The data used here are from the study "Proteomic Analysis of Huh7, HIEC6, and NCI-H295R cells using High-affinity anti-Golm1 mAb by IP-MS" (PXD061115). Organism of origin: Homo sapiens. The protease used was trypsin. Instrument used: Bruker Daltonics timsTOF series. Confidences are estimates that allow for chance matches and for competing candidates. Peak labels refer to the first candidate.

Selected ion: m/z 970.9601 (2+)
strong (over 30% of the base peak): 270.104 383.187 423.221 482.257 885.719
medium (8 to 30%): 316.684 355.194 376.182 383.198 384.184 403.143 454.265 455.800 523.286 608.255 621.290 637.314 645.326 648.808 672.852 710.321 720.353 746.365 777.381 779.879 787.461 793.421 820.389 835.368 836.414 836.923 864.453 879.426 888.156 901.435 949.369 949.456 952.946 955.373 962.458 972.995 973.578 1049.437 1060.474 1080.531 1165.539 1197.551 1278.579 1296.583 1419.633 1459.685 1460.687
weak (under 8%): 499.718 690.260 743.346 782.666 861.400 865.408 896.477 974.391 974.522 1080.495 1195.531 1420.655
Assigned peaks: y3 +FEK at 423.221, y5 +DV at 637.314, y6 +R at 793.421, y7 +A at 864.453, y9 +SE at 1080.531, y11 +TD at 1296.583, y11^2 at 648.808, y12 +Y at 1459.685, y13^2 +V at 779.879, y14^2 +L at 836.414, b3 +(+26)-GGE at 270.104, b4 +L at 383.198, b5 +V at 482.257, b6 +Y at 645.326, b7 +T at 746.365, b8 +D at 861.400, b13 at 1419.633, b13^2 at 710.321, y11-18 at 1278.579, a5 at 454.265, precursor-17^2 at 962.458, int DSEA at 403.143, y12 M+1 at 1460.687
Top candidate: (+26)-GGELVYTDSEARDVFEK
Reliability: strong
Not ruled out: none
PTMs: an acetaldehyde adduct on the N-terminus
Calculated monoisotopic mass: 1939.9163 Da
Precursor error: -5.5 ppm
Cleavages seen: 11 of 16
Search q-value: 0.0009
Residues whose order the peaks leave open: G1-E3, S9-E10, F15-K17